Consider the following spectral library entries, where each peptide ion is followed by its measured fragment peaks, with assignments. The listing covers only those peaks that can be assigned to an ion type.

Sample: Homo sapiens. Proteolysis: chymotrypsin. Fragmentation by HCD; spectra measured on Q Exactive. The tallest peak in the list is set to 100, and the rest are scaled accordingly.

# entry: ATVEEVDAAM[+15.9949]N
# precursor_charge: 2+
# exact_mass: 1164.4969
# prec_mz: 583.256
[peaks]
280.096;100% = y2
133.061;91% = y1
254.150;50% = b3-H2O
173.092;37% = b2
219.080;33% = internal-AM[+15.9949]
351.132;29% = y3
405.144;27% = y4-NH3
155.081;23% = b2-H2O
358.162;23% = internal-VEE
229.118;22% = internal-VE
216.098;22% = y2-CH4SO
201.124;22% = internal-TV
258.108;21% = internal-DAA
797.365;19% = b8-H2O
145.097;18% = a2
512.233;17% = b5-H2O
263.069;16% = y2-NH3
530.244;16% = b5
401.203;15% = b4
815.378;15% = b8
173.128;14% = internal-TV-CO
//
Est. probability: 0.99

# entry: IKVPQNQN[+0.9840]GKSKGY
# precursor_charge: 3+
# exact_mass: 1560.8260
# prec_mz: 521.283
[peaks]
611.296;100% = y11^2
660.831;29% = y12^2
242.186;26% = b2
341.254;23% = b3
226.119;13% = internal-PQ
996.474;13% = y9
602.786;12% = y11-NH3^2
136.076;11% = Imm-Y
182.081;11% = y1
639.345;9% = y6
454.229;7% = y4
602.290;7% = y11-H2O^2
554.259;6% = y10-NH3^2
754.370;5% = y7
583.243;5% = internal-PQNQN[+0.9840]
198.124;5% = internal-PQ-CO
323.244;5% = b3-H2O
320.176;5% = y6^2
216.134;5% = internal-KS
562.772;4% = y10^2
725.378;4% = y13^2 M+1
724.875;4% = y13^2
483.920;4% = y13^3 M+1
367.198;4% = y3
652.321;4% = y12-NH3^2
483.589;3% = y13^3
1107.509;3% = y10-NH3
//
Est. probability: 0.99

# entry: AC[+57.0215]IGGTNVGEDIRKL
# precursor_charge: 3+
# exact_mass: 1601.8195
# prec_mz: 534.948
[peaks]
830.472;100% = y7
232.075;83% = b2
629.841;79% = y12^2
686.383;46% = y13^2
529.381;29% = y4
204.080;26% = a2
929.540;18% = y8
644.410;15% = y5
621.333;15% = y12-NH3^2
601.333;14% = y11^2
620.837;11% = y12-H2O^2
1043.583;10% = y9
773.450;10% = y6
//
Est. probability: 0.99

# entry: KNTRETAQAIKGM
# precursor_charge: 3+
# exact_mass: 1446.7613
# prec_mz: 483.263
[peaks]
335.174;100% = y3
500.762;92% = b9^2
477.587;85% = p-NH3^3
660.340;77% = y12^2
207.080;77% = y2
150.058;58% = y1
492.249;52% = b9-NH3^2
465.243;45% = b8^2
456.731;41% = b8-NH3^2
1000.516;40% = b9
557.304;35% = b10^2
1113.601;32% = b10
519.297;31% = y5
603.319;24% = y11^2
//
Est. probability: 0.99